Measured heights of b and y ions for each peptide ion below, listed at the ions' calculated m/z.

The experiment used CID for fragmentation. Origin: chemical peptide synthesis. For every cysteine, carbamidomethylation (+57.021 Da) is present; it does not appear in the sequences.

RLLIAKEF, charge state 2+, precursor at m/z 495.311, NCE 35
• (166.0863 7) (y1)
• (295.1288 4) (y2)
• (348.2500 2) (b6++)
• (383.2765 8) (b3)
• (412.7713 100) (b7++)
• (423.2238 7) (y3)
• (567.3977 47) (b5)
• (607.3450 1) (y5)
• (695.4927 77) (b6)
• (824.5353 4) (b7)

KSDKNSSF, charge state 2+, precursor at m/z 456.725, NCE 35
• (166.0863 100) (y1)
• (216.1343 3) (b2)
• (253.1183 50) (y2)
• (291.6477 1) (y5++)
• (340.1503 12) (y3)
• (374.1852 15) (b7++)
• (392.6772 3) (y7++)
• (573.2991 15) (b5)
• (582.2882 1) (y5)
• (660.3311 15) (b6)
• (747.3632 47) (b7)
• (784.3472 1) (y7)

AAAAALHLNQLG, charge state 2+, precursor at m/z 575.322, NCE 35
• (189.1234 5) (y2)
• (285.1557 1) (b4)
• (317.1819 3) (y3)
• (356.1928 2) (b5)
• (431.2249 2) (y4)
• (469.2769 3) (b6)
• (481.2643 47) (b10++)
• (504.2853 3) (y10++)
• (537.8063 100) (b11++)
• (539.8038 3) (y11++)
• (544.3090 4) (y5)
• (606.3358 2) (b7)
• (681.3679 3) (y6)
• (719.4199 4) (b8)
• (794.4519 3) (y7)
• (833.4628 9) (b9)
• (865.4890 2) (y8)
• (936.5261 1) (y9)
• (961.5214 34) (b10)

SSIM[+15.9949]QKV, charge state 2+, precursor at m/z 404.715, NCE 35
• (118.0863 10) (y1)
• (175.0713 38) (b2)
• (246.1812 16) (y2)
• (261.1412 2) (y4++)
• (288.1554 7) (b3)
• (317.6833 93) (y5++)
• (346.1758 100) (b6++)
• (361.1993 22) (y6++)
• (374.2398 27) (y3)
• (435.1908 20) (b4)
• (521.2752 71) (y4)
• (563.2494 23) (b5)
• (634.3593 93) (y5)
• (691.3444 60) (b6)
• (721.3913 6) (y6)

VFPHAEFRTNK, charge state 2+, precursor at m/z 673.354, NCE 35
• (247.1441 1) (b2)
• (481.2558 2) (b4)
• (501.7594 5) (y8++)
• (518.3045 1) (y4)
• (550.2858 100) (y9++)
• (552.2929 2) (b5)
• (600.3015 4) (b10++)
• (623.8200 7) (y10++)
• (665.3729 7) (y5)
• (681.3355 1) (b6)
• (794.4155 5) (y6)
• (865.4526 10) (y7)
• (984.5050 2) (b8)
• (1002.5115 4) (y8)
• (1099.5643 7) (y9)

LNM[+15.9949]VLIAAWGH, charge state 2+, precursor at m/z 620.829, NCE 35
• (213.0982 8) (y2)
• (228.1343 9) (b2)
• (327.6715 2) (y6++)
• (375.1697 23) (b3)
• (399.1775 33) (y3)
• (470.2146 48) (y4)
• (474.2381 34) (b4)
• (507.2655 33) (y9++)
• (541.2518 100) (y5)
• (564.2869 34) (y10++)
• (587.3221 36) (b5)
• (654.3358 83) (y6)
• (700.4062 31) (b6)
• (767.4199 83) (y7)
• (771.4433 22) (b7)
• (842.4804 22) (b8)
• (866.4883 47) (y8)
• (1013.5237 30) (y9)
• (1028.5597 12) (b9)
• (1085.5812 3) (b10)

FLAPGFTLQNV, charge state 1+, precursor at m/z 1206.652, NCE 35
• (574.3195 2) (y5)
• (633.3395 2) (b6)
• (734.3872 3) (b7)
• (847.4713 6) (b8)
• (875.4622 100) (y8)
• (946.4993 27) (y9)
• (975.5298 11) (b9)
• (1089.5728 36) (b10)

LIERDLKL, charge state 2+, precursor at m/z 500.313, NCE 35
• (227.1754 12) (b2)
• (260.1969 16) (y2)
• (356.2180 4) (b3)
• (370.7187 1) (b6++)
• (373.2809 58) (y3)
• (387.2294 16) (y6++)
• (434.7662 47) (b7++)
• (443.7715 46) (y7++)
• (488.3079 3) (y4)
• (512.3191 2) (b4)
• (627.3461 100) (b5)
• (644.4090 6) (y5)
• (740.4301 47) (b6)
• (773.4516 17) (y6)
• (868.5251 7) (b7)
• (886.5356 3) (y7)

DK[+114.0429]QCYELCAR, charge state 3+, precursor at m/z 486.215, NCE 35
• (175.1190 7) (y1)
• (203.5970 2) (y3++)
• (243.6190 7) (b3++)
• (246.1561 19) (y2)
• (260.1390 21) (y4++)
• (323.6343 4) (b4++)
• (324.6603 5) (y5++)
• (358.1721 25) (b2)
• (405.1660 20) (b5++)
• (406.1867 100) (y3)
• (469.6873 97) (b6++)
• (486.2307 1) (b3)
• (519.2708 100) (y4)
• (526.2293 42) (b7++)
• (550.2366 29) (y8++)
• (606.2446 14) (b8++)
• (641.7632 7) (b9++)
• (646.2614 15) (b4)
• (648.3134 47) (y5)
• (671.3055 12) (y9++)
• (809.3246 7) (b5)
• (811.3767 5) (y6)
• (938.3672 11) (b6)
• (1051.4513 1) (b7)

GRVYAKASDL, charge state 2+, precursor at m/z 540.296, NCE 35
• (214.1299 2) (b2)
• (247.1288 5) (y2)
• (267.1501 1) (y5++)
• (274.1530 4) (b5++)
• (313.1983 2) (b3)
• (334.1609 3) (y3)
• (338.2005 7) (b6++)
• (373.7190 9) (b7++)
• (384.2003 1) (y7++)
• (405.1980 4) (y4)
• (417.2350 25) (b8++)
• (433.7346 2) (y8++)
• (474.7485 100) (b9++)
• (476.2616 14) (b4)
• (533.2930 5) (y5)
• (547.2987 13) (b5)
• (604.3301 4) (y6)
• (675.3937 30) (b6)
• (746.4308 20) (b7)
• (767.3934 3) (y7)
• (833.4628 3) (b8)
• (866.4618 4) (y8)
• (948.4897 1) (b9)

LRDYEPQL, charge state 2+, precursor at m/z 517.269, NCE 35
• (260.1605 19) (y2)
• (270.1924 1) (b2)
• (357.2133 60) (y3)
• (385.2194 1) (b3)
• (387.6927 5) (b6++)
• (451.7220 87) (b7++)
• (460.7273 55) (y7++)
• (486.2558 5) (y4)
• (548.2827 9) (b4)
• (677.3253 85) (b5)
• (774.3781 100) (b6)
• (902.4366 21) (b7)
• (920.4472 2) (y7)

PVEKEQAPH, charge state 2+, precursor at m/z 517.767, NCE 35
• (156.0768 14) (y1)
• (197.1284 20) (b2)
• (227.6366 3) (b4++)
• (253.1295 38) (y2)
• (324.1666 17) (y3)
• (326.1711 43) (b3)
• (355.1850 10) (y6++)
• (356.1872 2) (b6++)
• (391.7058 7) (b7++)
• (419.7063 28) (y7++)
• (440.2322 100) (b8++)
• (452.2252 20) (y4)
• (454.2660 21) (b4)
• (469.2405 48) (y8++)
• (581.2678 39) (y5)
• (583.3086 7) (b5)
• (709.3628 60) (y6)
• (711.3672 25) (b6)
• (782.4043 83) (b7)
• (838.4053 82) (y7)
• (879.4570 23) (b8)
• (937.4738 9) (y8)

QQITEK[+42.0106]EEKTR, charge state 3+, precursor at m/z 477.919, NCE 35
• (175.1190 2) (y1)
• (202.6344 2) (y3++)
• (257.1244 2) (b2)
• (276.1666 3) (y2)
• (331.6770 4) (y5++)
• (370.2085 2) (b3)
• (385.7058 3) (b6++)
• (404.2616 2) (y3)
• (416.7298 24) (y6++)
• (450.2271 4) (b7++)
• (481.2511 6) (y7++)
• (514.7484 24) (b8++)
• (531.7749 100) (y8++)
• (533.3042 5) (y4)
• (588.3170 66) (y9++)
• (600.2988 6) (b5)
• (662.3468 4) (y5)
• (770.4043 1) (b6)

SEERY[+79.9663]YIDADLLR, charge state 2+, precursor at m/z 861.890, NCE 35
• (288.2030 5) (y2)
• (346.1245 2) (b3)
• (351.6927 2) (y6++)
• (401.2871 47) (y3)
• (408.2347 1) (y7++)
• (502.2256 2) (b4)
• (511.2050 3) (b7++)
• (516.3140 10) (y4)
• (568.7184 5) (b8++)
• (587.3511 93) (y5)
• (604.2370 5) (b9++)
• (689.3318 19) (y10++)
• (702.3781 18) (y6)
• (718.2925 13) (b11++)
• (745.2552 98) (b5)
• (753.8530 19) (y11++)
• (774.8345 10) (b12++)
• (815.4622 12) (y7)
• (818.3743 20) (y12++)
• (908.3186 9) (b6)
• (978.5255 6) (y8)
• (1021.4026 10) (b7)
• (1136.4296 100) (b8)
• (1207.4667 6) (b9)
• (1221.5552 9) (y9)
• (1322.4937 38) (b10)
• (1377.6562 2) (y10)
• (1435.5778 5) (b11)
• (1548.6617 4) (b12)